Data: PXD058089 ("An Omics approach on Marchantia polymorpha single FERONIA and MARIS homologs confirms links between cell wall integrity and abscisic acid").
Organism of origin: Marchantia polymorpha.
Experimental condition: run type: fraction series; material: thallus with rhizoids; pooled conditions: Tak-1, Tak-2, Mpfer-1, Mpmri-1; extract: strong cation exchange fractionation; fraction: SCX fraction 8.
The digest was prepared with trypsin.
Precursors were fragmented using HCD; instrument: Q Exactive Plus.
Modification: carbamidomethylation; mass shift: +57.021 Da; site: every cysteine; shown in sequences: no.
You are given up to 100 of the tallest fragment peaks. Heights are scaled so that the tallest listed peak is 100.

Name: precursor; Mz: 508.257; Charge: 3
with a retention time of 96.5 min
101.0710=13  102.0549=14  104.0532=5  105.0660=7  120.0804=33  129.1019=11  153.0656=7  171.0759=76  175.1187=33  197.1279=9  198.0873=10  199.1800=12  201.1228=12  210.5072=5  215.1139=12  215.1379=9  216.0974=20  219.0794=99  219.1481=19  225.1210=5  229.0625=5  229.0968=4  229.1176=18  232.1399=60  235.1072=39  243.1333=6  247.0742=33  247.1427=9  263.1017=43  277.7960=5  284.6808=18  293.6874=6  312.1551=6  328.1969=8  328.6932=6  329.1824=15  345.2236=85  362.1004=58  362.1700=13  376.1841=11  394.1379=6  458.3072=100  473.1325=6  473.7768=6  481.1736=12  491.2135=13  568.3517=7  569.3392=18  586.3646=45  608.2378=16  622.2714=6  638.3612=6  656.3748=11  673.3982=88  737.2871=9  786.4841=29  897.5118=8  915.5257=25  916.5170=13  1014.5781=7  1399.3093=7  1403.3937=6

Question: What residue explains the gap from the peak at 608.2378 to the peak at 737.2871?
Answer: A gap of 129.0493 fits glutamate (E), residue mass 129.0426.

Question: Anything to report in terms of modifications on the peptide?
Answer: The answer is no.

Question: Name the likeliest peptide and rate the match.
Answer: DMDFVELSQLIGR - firm

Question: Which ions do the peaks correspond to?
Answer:
| m/z | ion |
|---|---|
| 175.1187 | y1 +R |
| 232.1399 | y2 +G |
| 345.2236 | y3 +I |
| 458.3072 | y4 +L |
| 586.3646 | y5 +Q |
| 293.6874 | y5(2+) |
| 673.3982 | y6 +S |
| 786.4841 | y7 +L |
| 915.5257 | y8 +E |
| 247.0742 | b2 +DM |
| 362.1004 | b3 +D |
| 608.2378 | b5 +FV |
| 737.2871 | b6 +E |
| 215.1139 | y2-17 |
| 328.1969 | y3-17 |
| 569.3392 | y5-17 |
| 656.3748 | y6-17 |
| 328.6932 | y6-17(2+) |
| 897.5118 | y8-18 |
| 229.0625 | b2-18 |
| 219.0794 | a2 |
| 198.0873 | int. SQ-18 |
| 201.1228 | int. LS |
| 215.1379 | int. EL-28 |
| 216.0974 | int. SQ |
| 219.1481 | int. FV-28 |
| 225.1210 | int. EL-18 |
| 229.1176 | int. VE |
| 235.1072 | int. DF-28 |
| 243.1333 | int. EL |
| 247.1427 | int. FV |
| 263.1017 | int. DF |
| 329.1824 | int. LSQ |
| 362.1700 | int. DFV |
| 376.1841 | int. FVE |
| 491.2135 | int. DFVE |
| 101.0710 | Imm-Q |
| 102.0549 | Imm-E |
| 104.0532 | Imm-M |
| 120.0804 | Imm-F |

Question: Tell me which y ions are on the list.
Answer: y1, y2, y3, y4, y5, y6, y7 and y8.

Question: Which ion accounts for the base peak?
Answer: The peak at m/z 458.3072 is assigned to y4, which represents the last 4 residues (LIGR), charge 1+.

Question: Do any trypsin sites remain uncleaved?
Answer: No, none.